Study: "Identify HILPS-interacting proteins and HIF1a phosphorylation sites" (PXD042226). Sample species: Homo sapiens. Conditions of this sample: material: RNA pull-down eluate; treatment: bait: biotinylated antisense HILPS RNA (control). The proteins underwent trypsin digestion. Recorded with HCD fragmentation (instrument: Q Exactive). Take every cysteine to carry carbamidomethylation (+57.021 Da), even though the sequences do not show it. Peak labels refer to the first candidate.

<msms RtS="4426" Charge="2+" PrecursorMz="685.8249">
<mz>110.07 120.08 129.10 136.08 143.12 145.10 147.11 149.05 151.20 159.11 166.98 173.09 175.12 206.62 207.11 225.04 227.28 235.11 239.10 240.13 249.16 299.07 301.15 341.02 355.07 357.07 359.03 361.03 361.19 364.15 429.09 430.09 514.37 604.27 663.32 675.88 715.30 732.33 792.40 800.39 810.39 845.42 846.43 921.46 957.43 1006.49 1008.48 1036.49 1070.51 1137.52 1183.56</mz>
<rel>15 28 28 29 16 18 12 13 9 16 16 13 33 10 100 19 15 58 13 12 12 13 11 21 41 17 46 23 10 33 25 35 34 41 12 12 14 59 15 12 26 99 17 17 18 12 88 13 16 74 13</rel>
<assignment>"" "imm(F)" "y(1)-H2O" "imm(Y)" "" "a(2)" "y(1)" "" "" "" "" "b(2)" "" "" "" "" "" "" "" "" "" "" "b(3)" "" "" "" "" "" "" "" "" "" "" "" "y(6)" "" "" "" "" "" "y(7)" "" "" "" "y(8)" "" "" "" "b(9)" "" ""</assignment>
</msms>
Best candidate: TAQIM[Oxidation]FQAYGD[Dehydrated]K
ID confidence: 0.35